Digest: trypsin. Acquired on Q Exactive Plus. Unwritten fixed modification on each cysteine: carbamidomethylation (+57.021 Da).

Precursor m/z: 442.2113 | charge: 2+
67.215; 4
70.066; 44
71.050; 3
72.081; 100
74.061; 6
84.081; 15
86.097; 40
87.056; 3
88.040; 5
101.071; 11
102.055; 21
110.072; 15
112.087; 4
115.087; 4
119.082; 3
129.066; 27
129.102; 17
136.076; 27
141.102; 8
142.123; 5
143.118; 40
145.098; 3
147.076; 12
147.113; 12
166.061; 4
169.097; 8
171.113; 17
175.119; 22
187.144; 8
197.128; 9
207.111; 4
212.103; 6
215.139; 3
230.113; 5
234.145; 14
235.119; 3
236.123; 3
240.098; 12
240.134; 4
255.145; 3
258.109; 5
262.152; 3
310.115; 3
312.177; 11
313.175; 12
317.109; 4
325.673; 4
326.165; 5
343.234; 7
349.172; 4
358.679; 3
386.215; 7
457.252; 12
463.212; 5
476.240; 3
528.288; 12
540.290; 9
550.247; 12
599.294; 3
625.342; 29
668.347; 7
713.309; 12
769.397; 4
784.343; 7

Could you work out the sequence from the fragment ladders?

The precursor at m/z 442.2113, charge 2+, has a neutral mass of 882.408 Da.

In the y series, reading runs from the C-terminus and begins at water plus a proton (19.018):
y1 147.113: +128.095 = K
y2 234.145: +87.032 = S
y3 349.172: +115.027 = D
y4 463.212: +114.040 = N
y5 550.247: +87.035 = S
y6 713.309: +163.062 = Y
y7 784.343: +71.034 = A
Remaining mass between the last y ion and MH+: 99.07 = V

Assigned peptide VAYSNDSK, theoretical mass 882.408 Da.

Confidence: 99%
Identified fragments:
imm. V	72.08
a(2)	143.12
imm. Y	136.08
y(1)-18	129.10
b(2)	171.11
imm. K-17	84.08
y(2)	234.15
y(5)	550.25
y(6)	713.31
y(1)	147.11
y(7)	784.34
y(4)	463.21
imm. D	88.04
int. SND	317.11
y(3)	349.17
imm. N	87.06
Apparently also in the isolation window: EQPAAGGPR (2+, m/z 441.72): y(1) 175.12, b(2) 258.11, y(4) 386.22, y(5) 457.25, y(6) 528.29, y(7) 625.34